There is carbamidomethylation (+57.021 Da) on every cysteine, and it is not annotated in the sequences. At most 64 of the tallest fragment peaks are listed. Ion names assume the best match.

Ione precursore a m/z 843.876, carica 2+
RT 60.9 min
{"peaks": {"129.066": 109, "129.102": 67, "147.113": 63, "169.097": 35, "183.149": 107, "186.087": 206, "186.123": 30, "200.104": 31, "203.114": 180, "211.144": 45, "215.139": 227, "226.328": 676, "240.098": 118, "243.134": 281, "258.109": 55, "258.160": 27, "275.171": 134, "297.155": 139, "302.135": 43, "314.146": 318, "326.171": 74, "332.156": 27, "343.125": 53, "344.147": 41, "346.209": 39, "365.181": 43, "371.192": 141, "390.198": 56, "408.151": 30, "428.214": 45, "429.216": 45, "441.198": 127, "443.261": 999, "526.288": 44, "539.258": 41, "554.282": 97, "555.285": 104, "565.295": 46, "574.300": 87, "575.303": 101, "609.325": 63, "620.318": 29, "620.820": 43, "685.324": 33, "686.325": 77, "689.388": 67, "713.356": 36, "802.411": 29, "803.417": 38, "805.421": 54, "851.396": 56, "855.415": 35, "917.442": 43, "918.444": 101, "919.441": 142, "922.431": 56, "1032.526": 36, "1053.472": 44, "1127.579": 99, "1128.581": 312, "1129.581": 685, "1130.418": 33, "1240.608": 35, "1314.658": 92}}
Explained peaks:
ion	m/z
y1 +K	147.113
y3 +AG	275.171
y4 +D	390.198
y9	851.396
y10 +A	922.431
y11 +M	1053.472
b3 +VSD	302.135
y1-H2O	129.102
y2-H2O	186.123
b2-H2O	169.097
Possible peptides:
1. VSDFGQMASGMSVDAGK (0.90)
Modified residues: none
Monoisotopic mass: 1685.7389 Da
Intensity explained: 8%
Bond coverage: 7 of 16
Order taken from the database: V1-D3, F4-Q6, S9-V13, A15-G16

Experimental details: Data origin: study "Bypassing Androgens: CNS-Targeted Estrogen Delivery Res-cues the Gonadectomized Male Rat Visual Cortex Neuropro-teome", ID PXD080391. Organism of origin: Rattus norvegicus. Recorded for this sample: strain: Brown Norway; material: visual cortex. Digest: trypsin. Which instrument? Orbitrap Exploris 480.